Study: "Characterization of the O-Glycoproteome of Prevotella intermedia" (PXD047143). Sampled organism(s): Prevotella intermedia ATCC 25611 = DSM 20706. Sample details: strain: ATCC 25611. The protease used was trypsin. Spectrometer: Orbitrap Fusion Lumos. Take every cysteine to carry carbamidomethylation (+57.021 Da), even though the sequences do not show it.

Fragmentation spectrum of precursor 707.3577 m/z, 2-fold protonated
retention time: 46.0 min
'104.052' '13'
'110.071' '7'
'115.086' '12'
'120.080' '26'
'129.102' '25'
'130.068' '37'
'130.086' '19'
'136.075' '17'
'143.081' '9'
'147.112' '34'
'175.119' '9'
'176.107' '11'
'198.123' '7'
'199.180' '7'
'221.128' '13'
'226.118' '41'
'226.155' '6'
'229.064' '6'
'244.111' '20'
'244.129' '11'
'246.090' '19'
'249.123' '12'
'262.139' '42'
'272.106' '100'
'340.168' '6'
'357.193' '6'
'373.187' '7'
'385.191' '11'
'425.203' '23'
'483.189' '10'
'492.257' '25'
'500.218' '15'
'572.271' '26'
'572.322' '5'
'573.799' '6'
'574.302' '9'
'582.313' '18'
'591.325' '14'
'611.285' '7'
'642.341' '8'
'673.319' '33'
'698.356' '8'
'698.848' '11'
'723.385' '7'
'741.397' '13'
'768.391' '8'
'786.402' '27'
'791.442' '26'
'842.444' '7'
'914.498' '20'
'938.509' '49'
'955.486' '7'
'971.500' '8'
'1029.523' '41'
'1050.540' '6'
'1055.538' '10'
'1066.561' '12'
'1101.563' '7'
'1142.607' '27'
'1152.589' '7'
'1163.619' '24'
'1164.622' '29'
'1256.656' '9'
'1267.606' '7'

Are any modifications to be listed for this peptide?
Yes, specifically an acetaldehyde adduct on the N-terminus.

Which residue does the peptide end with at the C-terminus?
Lysine, i.e. K.

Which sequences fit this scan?
[Delta:H(2)C(2)]-MNIDKLTFYDK
Estimated confidence: strong
Alternative assignments: none in contention

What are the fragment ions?
b2 at 272.106 | y2 at 262.139 | y8 at 1029.523 | a1 at 130.068 | y1 at 147.112 | y5 at 673.319 | y6 at 786.402 | y9 at 1142.607 | F immonium at 120.080 | y4 at 572.271 | y1-H2O at 129.102 | y3 at 425.203 | y7 at 914.498 | a2 at 244.111 | y1-NH3 at 130.086 | Y immonium at 136.075 | b4 at 500.218 | M immonium at 104.052 | b6 at 741.397 | int(TF-CO) at 221.128 | int(TF) at 249.123 | precursor-NH3²⁺ at 698.848 | b3 at 385.191 | y2-H2O at 244.129 | b4-NH3 at 483.189 | y10 at 1256.656 | y6-H2O at 768.391 | precursor-H2O²⁺ at 698.356 | b8-H2O at 971.500 | b6-H2O at 723.385 | b10 at 1267.606 | b7 at 842.444 | b5-NH3 at 611.285 | a3 at 357.193

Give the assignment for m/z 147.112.
m/z 147.112, ion y1, the last residue (K), charge 1+.